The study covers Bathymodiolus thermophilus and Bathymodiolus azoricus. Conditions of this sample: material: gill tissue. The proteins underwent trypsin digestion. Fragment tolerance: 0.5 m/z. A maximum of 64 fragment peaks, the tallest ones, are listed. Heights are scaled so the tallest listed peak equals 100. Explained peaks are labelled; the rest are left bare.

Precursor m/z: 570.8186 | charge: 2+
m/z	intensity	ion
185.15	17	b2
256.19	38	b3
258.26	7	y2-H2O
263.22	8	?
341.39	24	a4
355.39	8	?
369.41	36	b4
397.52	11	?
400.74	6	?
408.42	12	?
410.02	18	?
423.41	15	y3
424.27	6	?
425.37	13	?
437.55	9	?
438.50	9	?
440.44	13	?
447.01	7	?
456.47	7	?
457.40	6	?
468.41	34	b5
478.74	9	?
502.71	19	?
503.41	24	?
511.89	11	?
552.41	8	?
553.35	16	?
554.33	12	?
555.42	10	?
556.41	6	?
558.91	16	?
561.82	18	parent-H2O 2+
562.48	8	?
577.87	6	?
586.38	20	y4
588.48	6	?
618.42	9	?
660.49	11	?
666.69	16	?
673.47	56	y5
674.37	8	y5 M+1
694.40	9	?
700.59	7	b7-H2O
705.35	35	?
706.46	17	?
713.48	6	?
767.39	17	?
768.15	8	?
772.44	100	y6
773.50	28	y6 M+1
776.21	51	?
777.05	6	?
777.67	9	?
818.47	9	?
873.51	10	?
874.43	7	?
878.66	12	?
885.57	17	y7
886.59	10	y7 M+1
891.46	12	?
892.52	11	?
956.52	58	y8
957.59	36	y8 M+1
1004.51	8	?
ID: ALAIVSYFEK
Probability correct: 99%
Next best: n/a
Elemental formula: C55H85N11O15 | Monoisotopic mass: 1139.6227 Da | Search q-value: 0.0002 | Measured neutral mass: 1139.623 Da